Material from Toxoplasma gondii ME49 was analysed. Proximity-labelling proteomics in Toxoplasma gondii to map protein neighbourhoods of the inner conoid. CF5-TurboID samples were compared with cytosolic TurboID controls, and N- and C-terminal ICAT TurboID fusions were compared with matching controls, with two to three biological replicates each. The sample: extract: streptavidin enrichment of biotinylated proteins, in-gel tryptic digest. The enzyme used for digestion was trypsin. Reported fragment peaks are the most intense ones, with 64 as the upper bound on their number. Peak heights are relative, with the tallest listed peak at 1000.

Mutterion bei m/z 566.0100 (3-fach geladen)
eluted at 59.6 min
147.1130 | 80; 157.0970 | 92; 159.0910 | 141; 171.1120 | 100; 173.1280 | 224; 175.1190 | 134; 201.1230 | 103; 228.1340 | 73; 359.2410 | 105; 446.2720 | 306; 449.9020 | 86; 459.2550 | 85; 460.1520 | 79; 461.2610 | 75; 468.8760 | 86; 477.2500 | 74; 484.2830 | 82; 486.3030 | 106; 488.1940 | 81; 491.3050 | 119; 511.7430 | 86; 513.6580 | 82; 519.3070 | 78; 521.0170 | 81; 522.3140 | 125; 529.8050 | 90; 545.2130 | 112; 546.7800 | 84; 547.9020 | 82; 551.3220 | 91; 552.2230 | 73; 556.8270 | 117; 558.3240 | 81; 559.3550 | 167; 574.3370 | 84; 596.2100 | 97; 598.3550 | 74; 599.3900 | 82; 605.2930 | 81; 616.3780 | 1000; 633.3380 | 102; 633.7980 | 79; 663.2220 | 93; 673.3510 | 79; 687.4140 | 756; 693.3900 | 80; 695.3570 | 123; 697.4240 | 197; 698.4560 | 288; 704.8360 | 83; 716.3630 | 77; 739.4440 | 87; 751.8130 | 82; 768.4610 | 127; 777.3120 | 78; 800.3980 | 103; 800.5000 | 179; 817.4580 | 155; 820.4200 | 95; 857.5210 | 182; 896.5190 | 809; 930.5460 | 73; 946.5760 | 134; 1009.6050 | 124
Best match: KPLSATVAAGLAGISLAR (prob. 99%)
PTMs: none | Chemical formula: C75H134N22O22 | Calculated monoisotopic mass: 1695.0043 Da | Intensity explained: 50% | Bond coverage: 11 of 17 | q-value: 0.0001 | Source protein: AP2 domain transcription factor AP2VIIb-3 (AP2VIIB3, S8GBD9) | Residues: 812-829 | Organism: Toxoplasma gondii | Residues the ladder does not order: K1-T6, L16-A17
Peak labels: 171.1120 (VA internal) | 173.1280 (LS-CO internal) | 175.1190 (y(1)) | 201.1230 (LS internal) | 359.2410 (y(3)) | 446.2720 (y(4)) | 559.3550 (y(5)) | 598.3550 (b(6)) | 616.3780 (y(6)) | 687.4140 (y(7)) | 697.4240 (b(7)) | 768.4610 (b(8)) | 800.5000 (y(8)) | 857.5210 (y(9)) | 896.5190 (b(10)) | 1009.6050 (b(11))
Likely also present: SPTFVLPLTR (2+), giving 486.3030 (y(4)) | 599.3900 (y(5)) | 698.4560 (y(6)) | 946.5760 (y(8))